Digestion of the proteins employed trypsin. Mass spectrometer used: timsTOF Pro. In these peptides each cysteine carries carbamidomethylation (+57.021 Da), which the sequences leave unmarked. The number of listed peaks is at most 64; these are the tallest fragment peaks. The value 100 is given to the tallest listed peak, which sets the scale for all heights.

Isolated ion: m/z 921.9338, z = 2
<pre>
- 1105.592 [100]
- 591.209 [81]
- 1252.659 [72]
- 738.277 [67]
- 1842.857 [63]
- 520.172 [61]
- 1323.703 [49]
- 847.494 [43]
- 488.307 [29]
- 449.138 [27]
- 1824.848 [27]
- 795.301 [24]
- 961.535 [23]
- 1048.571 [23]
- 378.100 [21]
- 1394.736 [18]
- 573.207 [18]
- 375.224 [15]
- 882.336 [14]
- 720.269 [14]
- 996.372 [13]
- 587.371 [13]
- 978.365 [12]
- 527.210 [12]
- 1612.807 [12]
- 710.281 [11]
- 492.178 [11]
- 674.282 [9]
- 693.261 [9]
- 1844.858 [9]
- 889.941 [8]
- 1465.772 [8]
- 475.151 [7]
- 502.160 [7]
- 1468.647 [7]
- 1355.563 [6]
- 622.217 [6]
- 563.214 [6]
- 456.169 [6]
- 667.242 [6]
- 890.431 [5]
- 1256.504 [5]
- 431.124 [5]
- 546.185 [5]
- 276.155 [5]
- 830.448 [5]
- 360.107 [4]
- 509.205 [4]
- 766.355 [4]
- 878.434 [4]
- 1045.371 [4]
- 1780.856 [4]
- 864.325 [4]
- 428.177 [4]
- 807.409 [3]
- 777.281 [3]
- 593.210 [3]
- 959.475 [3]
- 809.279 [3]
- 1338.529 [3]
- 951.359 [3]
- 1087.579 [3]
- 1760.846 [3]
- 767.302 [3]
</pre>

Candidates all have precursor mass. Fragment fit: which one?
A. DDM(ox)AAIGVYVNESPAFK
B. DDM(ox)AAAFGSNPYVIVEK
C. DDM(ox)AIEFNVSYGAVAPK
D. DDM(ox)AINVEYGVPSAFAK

It is B, DDM(ox)AAAFGSNPYVIVEK.

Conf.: 99%
Ion assignments:
- y2, 276.155
- y3, 375.224
- b3, 378.100
- b4-H2O, 431.124
- b4, 449.138
- y4, 488.307
- a5, 492.178
- b5-H2O, 502.160
- b5, 520.172
- b6-CH4SO, 527.210
- a6, 563.214
- y5, 587.371
- b6, 591.209
- b7-CH4SO, 674.282
- a7, 710.281
- b7-H2O, 720.269
- b7, 738.277
- a8, 767.302
- b8-H2O, 777.281
- b8, 795.301
- y7, 847.494
- b9-H2O, 864.325
- b9, 882.336
- p-CH4SO 2+, 889.941
- y8, 961.535
- b10-H2O, 978.365
- b10, 996.372
- y9, 1048.571
- y10-H2O, 1087.579
- y10, 1105.592
- y11, 1252.659
- b12, 1256.504
- y12, 1323.703
- b13-NH3, 1338.529
- b13, 1355.563
- y13, 1394.736
- y14, 1465.772
- b14, 1468.647
- y15, 1612.807
- p, 1842.857